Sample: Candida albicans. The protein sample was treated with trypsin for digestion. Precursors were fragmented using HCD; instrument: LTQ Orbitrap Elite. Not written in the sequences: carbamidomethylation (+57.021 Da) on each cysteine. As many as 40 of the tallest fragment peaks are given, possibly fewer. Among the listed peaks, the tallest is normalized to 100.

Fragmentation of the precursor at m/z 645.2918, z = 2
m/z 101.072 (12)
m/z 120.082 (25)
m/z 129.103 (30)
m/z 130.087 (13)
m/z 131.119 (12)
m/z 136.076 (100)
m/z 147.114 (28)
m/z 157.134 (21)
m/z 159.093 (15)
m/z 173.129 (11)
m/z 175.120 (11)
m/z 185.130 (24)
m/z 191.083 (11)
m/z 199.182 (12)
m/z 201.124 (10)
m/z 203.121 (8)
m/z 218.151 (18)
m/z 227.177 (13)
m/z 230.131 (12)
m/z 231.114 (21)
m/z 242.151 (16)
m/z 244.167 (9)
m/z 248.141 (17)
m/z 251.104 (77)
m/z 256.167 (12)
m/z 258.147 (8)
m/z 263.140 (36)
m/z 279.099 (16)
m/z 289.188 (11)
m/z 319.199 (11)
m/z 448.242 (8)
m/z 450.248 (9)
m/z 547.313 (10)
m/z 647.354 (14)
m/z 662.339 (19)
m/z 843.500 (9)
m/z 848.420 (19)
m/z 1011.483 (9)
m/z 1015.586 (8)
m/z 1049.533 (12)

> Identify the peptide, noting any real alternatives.
DYYWDVETAK
Confidence in the match: 99%

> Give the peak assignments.
147.114: y(1)+, 218.151: y(2)+, 319.199: y(3)+, 448.242: y(4)+, 547.313: y(5)+, 662.339: y(6)+, 848.420: y(7)+, 1011.483: y(8)+, 279.099: b(2)+, 129.103: y(1)-H2O+, 130.087: y(1)-NH3+, 201.124: y(2)-NH3+, 251.104: a(2)+, 136.076: Imm-Y, 159.093: Imm-W

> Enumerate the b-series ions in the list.
b2.

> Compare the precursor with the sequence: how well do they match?
Referenced to the computed m/z of 645.2879, the error is +6.1 ppm.

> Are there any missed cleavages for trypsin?
No.

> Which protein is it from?
Acetyl-coenzyme A synthetase 2 (ACS2, Q8NJN3), residues 249 to 258.